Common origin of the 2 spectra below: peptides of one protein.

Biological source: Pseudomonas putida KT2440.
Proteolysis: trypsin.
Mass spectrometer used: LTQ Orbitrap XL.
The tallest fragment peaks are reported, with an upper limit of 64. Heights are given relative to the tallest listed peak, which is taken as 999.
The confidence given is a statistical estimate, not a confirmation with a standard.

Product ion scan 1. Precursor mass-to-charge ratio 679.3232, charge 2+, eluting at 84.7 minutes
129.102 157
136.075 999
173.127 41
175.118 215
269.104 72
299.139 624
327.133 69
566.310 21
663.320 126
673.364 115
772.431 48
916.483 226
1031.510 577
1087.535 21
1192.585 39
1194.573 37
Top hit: YYDGSVQQIER
ID confidence: 99%
Peak labels:
129.102 157 unassigned
136.075 999 imm(Y)
173.127 41 unassigned
175.118 215 y1
269.104 72 unassigned
299.139 624 a2
327.133 69 b2
566.310 21 unassigned
663.320 126 unassigned
673.364 115 y5
772.431 48 y6
916.483 226 y8
1031.510 577 y9
1087.535 21 unassigned
1192.585 39 unassigned
1194.573 37 y10

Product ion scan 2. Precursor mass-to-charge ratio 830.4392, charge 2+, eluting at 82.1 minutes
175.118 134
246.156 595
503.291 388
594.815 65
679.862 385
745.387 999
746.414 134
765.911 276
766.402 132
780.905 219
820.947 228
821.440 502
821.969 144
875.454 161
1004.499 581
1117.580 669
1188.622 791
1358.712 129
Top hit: VAMGLALEEKDKEAR
ID confidence: 99%
Peak labels:
175.118 134 y1
246.156 595 y2
503.291 388 y4
594.815 65 y10^2
679.862 385 y12^2
745.387 999 y13^2
746.414 134 y6
765.911 276 unassigned
766.402 132 unassigned
780.905 219 y14^2
820.947 228 unassigned
821.440 502 p-18^2
821.969 144 unassigned
875.454 161 y7
1004.499 581 y8
1117.580 669 y9
1188.622 791 y10
1358.712 129 y12

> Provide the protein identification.
Ribonucleoside-diphosphate reductase (nrdA, Q88NM8).

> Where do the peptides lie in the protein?
VAMGLALEEKDKEAR (326-340), YYDGSVQQIER (829-839).

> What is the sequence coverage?
Coverage: 26 of 959 residues, 3%.